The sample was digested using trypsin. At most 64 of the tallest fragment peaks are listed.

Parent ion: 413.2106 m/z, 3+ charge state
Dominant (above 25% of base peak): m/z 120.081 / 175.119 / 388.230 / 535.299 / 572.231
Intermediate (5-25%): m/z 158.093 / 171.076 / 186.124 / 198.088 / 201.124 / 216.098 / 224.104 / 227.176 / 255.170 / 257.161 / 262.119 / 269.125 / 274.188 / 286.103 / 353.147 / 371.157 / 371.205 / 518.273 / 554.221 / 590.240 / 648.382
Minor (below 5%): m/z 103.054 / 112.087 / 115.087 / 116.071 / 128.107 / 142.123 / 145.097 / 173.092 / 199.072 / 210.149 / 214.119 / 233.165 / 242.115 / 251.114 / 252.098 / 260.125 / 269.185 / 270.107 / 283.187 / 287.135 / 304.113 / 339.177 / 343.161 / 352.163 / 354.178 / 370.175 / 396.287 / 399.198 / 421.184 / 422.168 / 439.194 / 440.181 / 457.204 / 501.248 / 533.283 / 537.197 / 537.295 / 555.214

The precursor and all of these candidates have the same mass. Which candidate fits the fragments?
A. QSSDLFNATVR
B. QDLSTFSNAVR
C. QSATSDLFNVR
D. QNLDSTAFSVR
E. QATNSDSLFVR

The answer is QSATSDLFNVR, option C. Looking at matched b and y ions, we get 3 for A, 2 for B, 8 for C, 2 for D and 2 for E.

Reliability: 0.99
Annotation: 112.087 immonium R-NH3 | 120.081 immonium F | 145.097 internal AT-CO | 158.093 y_1-NH3 | 173.092 internal AT | 175.119 y_1 | 186.124 internal NV-CO | 198.088 b_2-H2O | 199.072 b_2-NH3 | 214.119 internal NV | 216.098 b_2 | 242.115 internal SAT-H2O | 257.161 y_2-NH3 | 260.125 internal SAT | 262.119 internal FN | 269.125 b_3-H2O | 270.107 b_3-NH3 | 274.188 y_2 | 286.103 internal TSD-H2O | 287.135 b_3 | 304.113 internal TSD | 370.175 b_4-H2O | 371.157 b_4-NH3 | 371.205 y_3-NH3 | 388.230 y_3 | 457.204 b_5-H2O | 518.273 y_4-NH3 | 535.299 y_4 | 572.231 b_6-H2O | 590.240 b_6 | 648.382 y_5